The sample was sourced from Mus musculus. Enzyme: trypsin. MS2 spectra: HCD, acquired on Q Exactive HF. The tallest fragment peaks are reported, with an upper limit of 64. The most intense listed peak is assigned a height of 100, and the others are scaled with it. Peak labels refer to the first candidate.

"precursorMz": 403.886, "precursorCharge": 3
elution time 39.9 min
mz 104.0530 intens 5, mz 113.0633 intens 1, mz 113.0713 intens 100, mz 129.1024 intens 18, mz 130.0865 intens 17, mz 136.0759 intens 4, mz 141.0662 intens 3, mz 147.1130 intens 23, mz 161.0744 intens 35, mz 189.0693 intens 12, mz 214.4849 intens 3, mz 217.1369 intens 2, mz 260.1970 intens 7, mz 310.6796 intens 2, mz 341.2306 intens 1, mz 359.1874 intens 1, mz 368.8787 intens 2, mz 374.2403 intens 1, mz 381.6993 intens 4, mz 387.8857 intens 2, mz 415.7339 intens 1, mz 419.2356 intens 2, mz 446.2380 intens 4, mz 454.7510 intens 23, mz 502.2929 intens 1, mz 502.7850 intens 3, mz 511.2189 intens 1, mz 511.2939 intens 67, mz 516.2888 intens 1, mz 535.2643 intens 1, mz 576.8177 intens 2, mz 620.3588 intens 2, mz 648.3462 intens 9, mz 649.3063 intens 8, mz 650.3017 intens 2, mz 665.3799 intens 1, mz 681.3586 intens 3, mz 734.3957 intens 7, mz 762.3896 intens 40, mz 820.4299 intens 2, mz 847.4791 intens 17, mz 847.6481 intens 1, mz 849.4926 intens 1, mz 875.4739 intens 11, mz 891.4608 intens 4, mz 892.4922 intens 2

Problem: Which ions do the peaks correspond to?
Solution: 104.0530 [imm M]; 129.1024 [y1-H2O+]; 130.0865 [y1-NH3+]; 136.0759 [imm Y]; 147.1130 [y1+]; 161.0744 [a2+]; 189.0693 [b2+]; 260.1970 [y2+]; 341.2306 [internal LAR]; 374.2403 [y3+]; 419.2356 [y7++]; 446.2380 [y8-NH3++]; 454.7510 [y8++]; 502.2929 [y9-H2O++]; 502.7850 [y9-NH3++]; 511.2939 [y9++]; 576.8177 [y10++]; 681.3586 [y6+]; 820.4299 [y7-NH3+]

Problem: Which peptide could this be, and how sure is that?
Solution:
1. GMLARGSYNIK [99%]

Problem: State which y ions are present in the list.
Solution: y1, y2, y3, y6, y7, y8, y9 and y10.

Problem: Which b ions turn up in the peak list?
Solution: b2.